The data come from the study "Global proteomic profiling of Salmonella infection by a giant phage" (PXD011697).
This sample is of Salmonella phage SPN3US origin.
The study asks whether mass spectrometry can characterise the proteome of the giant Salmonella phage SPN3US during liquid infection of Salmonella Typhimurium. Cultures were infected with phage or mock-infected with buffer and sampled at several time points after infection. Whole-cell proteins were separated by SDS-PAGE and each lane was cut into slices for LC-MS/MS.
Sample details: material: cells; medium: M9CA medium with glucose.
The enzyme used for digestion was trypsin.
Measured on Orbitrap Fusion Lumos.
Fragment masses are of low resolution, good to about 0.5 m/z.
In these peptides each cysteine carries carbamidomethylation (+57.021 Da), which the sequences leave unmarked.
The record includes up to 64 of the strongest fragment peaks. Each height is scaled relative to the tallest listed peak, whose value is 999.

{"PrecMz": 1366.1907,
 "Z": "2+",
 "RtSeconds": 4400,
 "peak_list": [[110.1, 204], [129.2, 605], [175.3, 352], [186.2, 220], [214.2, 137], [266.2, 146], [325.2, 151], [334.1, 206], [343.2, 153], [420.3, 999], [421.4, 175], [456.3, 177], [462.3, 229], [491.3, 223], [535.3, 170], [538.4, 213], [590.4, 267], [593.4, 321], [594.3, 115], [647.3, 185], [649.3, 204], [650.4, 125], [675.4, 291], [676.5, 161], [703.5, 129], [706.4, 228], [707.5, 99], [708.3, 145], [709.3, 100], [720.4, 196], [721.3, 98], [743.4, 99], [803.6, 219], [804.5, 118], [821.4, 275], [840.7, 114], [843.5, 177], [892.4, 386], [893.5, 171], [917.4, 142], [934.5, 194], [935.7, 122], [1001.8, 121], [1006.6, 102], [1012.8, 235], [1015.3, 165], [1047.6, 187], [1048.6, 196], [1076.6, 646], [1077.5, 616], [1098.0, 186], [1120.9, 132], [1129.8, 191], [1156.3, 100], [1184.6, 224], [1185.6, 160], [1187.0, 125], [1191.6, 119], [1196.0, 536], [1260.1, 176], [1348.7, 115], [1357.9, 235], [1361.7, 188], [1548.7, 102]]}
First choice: NVKPVHQMLHSVGLDALATANDMNR (99%)
Calculated mass: 2730.3694 Da
Explained intensity: 53%
Cleavages seen: 18 of 24
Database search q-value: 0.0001
Annotation:
imm H 110.1
y1 175.3
a2 186.2
b2 214.2
b3-NH3 325.2
y3 420.3
y3 M+1 421.4
y4 535.3
b5 538.4
y5 649.3
b6 675.4
b6 M+1 676.5
y6 720.4
y6 M+1 721.3
b7 803.6
b7 M+1 804.5
y7 821.4
y8 892.4
y8 M+1 893.5
b8-NH3 917.4
b8 934.5
b8 M+1 935.7
b19²⁺ 1006.6
b9 1047.6
y10 1076.6
b10 1184.6
b10 M+1 1185.6
y11 1191.6
y22²⁺ 1196.0
y13 1361.7